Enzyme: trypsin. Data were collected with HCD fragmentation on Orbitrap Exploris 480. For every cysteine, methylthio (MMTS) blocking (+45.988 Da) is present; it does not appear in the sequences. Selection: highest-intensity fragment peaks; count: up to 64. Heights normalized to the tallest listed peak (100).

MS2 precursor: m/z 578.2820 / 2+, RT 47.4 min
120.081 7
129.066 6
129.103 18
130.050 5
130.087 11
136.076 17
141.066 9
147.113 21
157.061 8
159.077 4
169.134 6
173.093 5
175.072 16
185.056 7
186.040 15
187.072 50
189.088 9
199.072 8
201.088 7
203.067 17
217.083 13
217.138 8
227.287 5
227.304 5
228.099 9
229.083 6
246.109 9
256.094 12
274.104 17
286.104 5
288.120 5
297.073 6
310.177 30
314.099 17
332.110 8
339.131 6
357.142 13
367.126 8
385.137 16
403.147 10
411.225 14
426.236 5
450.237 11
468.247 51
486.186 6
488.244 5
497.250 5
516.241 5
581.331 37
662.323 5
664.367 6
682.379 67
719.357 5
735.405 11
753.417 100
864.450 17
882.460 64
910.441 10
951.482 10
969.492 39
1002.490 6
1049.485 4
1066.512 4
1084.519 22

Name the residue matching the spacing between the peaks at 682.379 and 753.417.
Delta = 71.038; match: alanine (A) (residue mass 71.037).

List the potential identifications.
AN(deam)SEATLGTYK (confidence 0.98)

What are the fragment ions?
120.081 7 none
129.066 6 none
129.103 18 y1-18
130.050 5 none
130.087 11 y1-17
136.076 17 immonium Y
141.066 9 none
147.113 21 y1
157.061 8 none
159.077 4 a2
169.134 6 none
173.093 5 internal AT
175.072 16 internal N(deam)S-28
185.056 7 internal N(deam)S-18
186.040 15 none
187.072 50 b2
189.088 9 internal SE-28
199.072 8 internal SE-18
201.088 7 internal EA
203.067 17 internal N(deam)S
217.083 13 internal SE
217.138 8 none
227.287 5 none
227.304 5 none
228.099 9 none
229.083 6 none
246.109 9 a3
256.094 12 b3-18
274.104 17 b3
286.104 5 none
288.120 5 internal SEA
297.073 6 none
310.177 30 y2
314.099 17 internal N(deam)SE-18
332.110 8 internal N(deam)SE
339.131 6 none
357.142 13 none
367.126 8 none
385.137 16 b4-18
403.147 10 b4
411.225 14 y3
426.236 5 none
450.237 11 y4-18
468.247 51 y4
486.186 6 none
488.244 5 none
497.250 5 none
516.241 5 none
581.331 37 y5
662.323 5 none
664.367 6 y6-18
682.379 67 y6
719.357 5 none
735.405 11 y7-18
753.417 100 y7
864.450 17 y8-18
882.460 64 y8
910.441 10 none
951.482 10 y9-18
969.492 39 y9
1002.490 6 none
1049.485 4 none
1066.512 4 y10-18
1084.519 22 y10

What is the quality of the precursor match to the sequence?
The error is +3.4 ppm relative to the theoretical m/z of 578.2800.